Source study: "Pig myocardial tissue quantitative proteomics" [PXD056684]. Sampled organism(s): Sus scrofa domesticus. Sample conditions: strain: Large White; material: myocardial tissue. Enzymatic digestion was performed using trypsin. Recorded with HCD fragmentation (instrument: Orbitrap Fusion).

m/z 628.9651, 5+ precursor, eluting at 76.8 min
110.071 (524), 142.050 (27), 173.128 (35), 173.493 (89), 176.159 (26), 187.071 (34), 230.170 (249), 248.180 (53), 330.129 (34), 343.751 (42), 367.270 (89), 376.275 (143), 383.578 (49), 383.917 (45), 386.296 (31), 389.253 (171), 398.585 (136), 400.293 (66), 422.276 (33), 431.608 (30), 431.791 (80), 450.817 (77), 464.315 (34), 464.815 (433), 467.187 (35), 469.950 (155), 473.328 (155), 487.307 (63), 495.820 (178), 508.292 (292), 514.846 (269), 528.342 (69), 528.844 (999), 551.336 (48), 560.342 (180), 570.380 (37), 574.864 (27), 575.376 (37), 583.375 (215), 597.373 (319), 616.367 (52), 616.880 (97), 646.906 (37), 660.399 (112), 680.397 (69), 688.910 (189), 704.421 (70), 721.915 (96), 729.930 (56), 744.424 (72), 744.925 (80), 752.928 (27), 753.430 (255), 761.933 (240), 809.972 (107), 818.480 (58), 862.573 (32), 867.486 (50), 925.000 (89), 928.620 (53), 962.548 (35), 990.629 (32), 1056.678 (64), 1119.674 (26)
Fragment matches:
  376.275 y1
  367.270 y2^2+
  862.573 y3
  431.791 y3^2+
  990.629 y4
  495.820 y4^2+
  1119.674 y5
  560.342 y5^2+
  616.880 y6^2+
  660.399 y7^2+
  688.910 y8^2+
  753.430 y9^2+
  809.972 y10^2+
  867.486 y11^2+
  925.000 y12^2+
  343.751 b2^2+
  400.293 b3^2+
  928.620 b4
  464.815 b4^2+
  1056.678 b5
  528.844 b5^2+
  597.373 b6^2+
  398.585 b6^3+
  646.906 b7^2+
  431.608 b7^3+
  704.421 b8^2+
  469.950 b8^3+
  761.933 b9^2+
  508.292 b9^3+
  818.480 b10^2+
  487.307 y4-NH3^2+
  551.336 y5-H2O^2+
  680.397 y8-NH3^2+
  744.424 y9-H2O^2+
  744.925 y9-NH3^2+
  752.928 b9-H2O^2+
  187.071 int. EG
  330.129 int. VDD
  467.187 int. HVDD
  110.071 immonium H
  230.170 tag ion
Match: (tmt)-VK(tmt)LEQHVDDLEGSLEQEK(tmt)K(tmt)
Posterior probability: 99%
Next best: nothing close
Modified residues: a TMT 6/10/11-plex tag on the N-terminus, a TMT 6/10/11-plex tag on K2, a TMT 6/10/11-plex tag on K18 and a TMT 6/10/11-plex tag on K19
Elemental formula: C127[13C]16H238N30[15N]4O43
Calculated mass: 3139.7900 Da
Error: -0.3 ppm
Share of listed intensity explained: 77%
Bond coverage: 17 of 18
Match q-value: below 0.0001
Observed mass: 3139.789 Da
Residues whose order the peaks leave open: V1-K2